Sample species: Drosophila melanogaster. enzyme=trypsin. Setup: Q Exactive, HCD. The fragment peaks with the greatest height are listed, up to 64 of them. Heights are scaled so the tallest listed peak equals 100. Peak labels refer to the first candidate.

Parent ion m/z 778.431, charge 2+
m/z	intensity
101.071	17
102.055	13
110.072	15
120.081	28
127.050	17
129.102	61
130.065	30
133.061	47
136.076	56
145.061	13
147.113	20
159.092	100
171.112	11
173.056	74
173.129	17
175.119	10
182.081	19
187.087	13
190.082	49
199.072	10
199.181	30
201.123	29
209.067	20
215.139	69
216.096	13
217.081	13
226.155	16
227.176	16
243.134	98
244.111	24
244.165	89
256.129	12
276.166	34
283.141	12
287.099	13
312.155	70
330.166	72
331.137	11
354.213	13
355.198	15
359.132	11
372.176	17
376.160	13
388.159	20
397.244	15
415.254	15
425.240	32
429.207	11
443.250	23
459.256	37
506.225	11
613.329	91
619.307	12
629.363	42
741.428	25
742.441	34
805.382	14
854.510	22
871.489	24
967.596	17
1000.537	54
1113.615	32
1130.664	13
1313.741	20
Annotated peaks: 147.113 is y1 +K, 244.165 is y2 +P, 459.256 is y4 +SQ, 629.363 is y6 +GI, 742.441 is y7 +L, 871.489 is y8 +E, 1000.537 is y9 +E, 1113.615 is y10 +I, 1313.741 is y12 +SL, 243.134 is b2 +IE, 330.166 is b3 +S, 443.250 is b4 +L, 129.102 is y1-H2O, 226.155 is y2-H2O, 354.213 is y3-H2O, 355.198 is y3-NH3, 312.155 is b3-H2O, 425.240 is b4-H2O, 215.139 is a2, 415.254 is a4, 372.176 is int(IEE), 101.071 is imm Q, 102.055 is imm E
Proposed sequence: IESLIEELGISQPK, probability 0.99
Modified residues: none | Molecular formula: C69H118N16O24 | Intensity explained: 47% | Cleavages seen: 10 of 13 | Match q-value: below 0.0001 | Species: Drosophila melanogaster | Residues the ladder does not order: I1-E2, G9-I10, S11-Q12